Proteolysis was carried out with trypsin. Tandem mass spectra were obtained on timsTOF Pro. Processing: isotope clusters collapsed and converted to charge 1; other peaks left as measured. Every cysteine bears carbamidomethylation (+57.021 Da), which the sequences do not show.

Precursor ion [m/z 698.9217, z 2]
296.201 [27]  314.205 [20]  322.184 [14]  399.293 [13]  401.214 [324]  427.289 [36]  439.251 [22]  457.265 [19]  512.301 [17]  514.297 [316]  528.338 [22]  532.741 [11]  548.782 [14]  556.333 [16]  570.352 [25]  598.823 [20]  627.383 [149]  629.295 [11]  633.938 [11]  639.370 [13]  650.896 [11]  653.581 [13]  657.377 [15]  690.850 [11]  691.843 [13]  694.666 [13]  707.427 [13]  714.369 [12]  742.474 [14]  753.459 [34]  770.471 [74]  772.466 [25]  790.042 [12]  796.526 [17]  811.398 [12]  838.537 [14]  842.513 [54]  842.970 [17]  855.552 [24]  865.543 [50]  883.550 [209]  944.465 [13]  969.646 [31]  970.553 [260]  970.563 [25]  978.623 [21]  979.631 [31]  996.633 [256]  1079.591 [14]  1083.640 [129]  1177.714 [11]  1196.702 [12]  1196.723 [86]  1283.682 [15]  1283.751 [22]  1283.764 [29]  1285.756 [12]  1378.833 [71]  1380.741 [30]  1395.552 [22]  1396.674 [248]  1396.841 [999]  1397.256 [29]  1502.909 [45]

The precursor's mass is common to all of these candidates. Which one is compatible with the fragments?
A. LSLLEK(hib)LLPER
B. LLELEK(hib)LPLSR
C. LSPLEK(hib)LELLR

A - LSLLEK(hib)LLPER.

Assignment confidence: good
Interpreted peaks: y3 at 401.214 | y4 at 514.297 | y5 at 627.383 | y7 at 970.553 | y8 at 1083.640 | y9 at 1196.723 | y10 at 1283.751 | b3 at 314.205 | b4 at 427.289 | b5 at 556.333 | b6 at 770.471 | b7 at 883.550 | b8 at 996.633 | b7-H2O at 865.543 | b8-H2O at 978.623 | a4 at 399.293 | a5 at 528.338 | a6 at 742.474 | a7 at 855.552 | precursor at 1396.841 | int LEK(hib)-H2O at 439.251 | int LEK(hib) at 457.265 | int LLEK(hib) at 570.352